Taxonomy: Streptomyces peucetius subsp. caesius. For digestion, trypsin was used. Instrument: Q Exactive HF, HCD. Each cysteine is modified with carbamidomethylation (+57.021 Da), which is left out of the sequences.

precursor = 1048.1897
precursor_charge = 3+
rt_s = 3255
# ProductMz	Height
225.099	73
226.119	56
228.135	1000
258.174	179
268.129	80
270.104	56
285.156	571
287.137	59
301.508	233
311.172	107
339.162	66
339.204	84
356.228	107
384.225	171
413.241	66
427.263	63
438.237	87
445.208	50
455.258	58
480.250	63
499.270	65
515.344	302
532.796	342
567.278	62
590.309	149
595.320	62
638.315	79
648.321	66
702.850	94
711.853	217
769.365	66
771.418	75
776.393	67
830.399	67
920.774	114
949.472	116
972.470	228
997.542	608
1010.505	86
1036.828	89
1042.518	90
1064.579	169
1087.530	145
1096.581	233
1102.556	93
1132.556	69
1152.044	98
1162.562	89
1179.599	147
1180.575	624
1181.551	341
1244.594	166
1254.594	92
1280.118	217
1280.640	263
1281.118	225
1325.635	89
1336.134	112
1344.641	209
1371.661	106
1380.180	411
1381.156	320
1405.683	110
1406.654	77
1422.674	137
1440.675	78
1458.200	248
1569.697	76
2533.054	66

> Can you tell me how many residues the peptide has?
28 residues long.

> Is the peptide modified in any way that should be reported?
None.

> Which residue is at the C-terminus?
R, that is, arginine.

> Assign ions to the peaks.
y4	515.344
y4++	258.174
y9	1064.579
y9++	532.796
y10 +D	1179.599
y10++	590.309
y12 +QD	1422.674
y12++	711.853
y13++ +D	769.365
y18++	1087.530
y19++ +E	1152.044
y20++ +G	1180.575
y21++ +K	1244.594
y22++ +A	1280.118
y23++ +E	1344.641
y24++ +A	1380.180
y26++ +GV	1458.200
y26+++	972.470
b2 +NI	228.135
b3 +G	285.156
b4 +V	384.225
b5 +A	455.258
b11	1132.556
b26++	1406.654
y7-NH3	771.418
y10-NH3	1162.562
y12-NH3	1405.683
y12-H2O++	702.850
y23-NH3++	1336.134
y24-NH3++	1371.661
b3-NH3	268.129
b5-NH3	438.237
b6-NH3	567.278
b7-NH3	638.315
a4	356.228
a5	427.263
precursor-NH3+++	1042.518

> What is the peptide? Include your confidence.
NIGVAEAKGEYVQFVDQDDYLASDALRR, probability 99%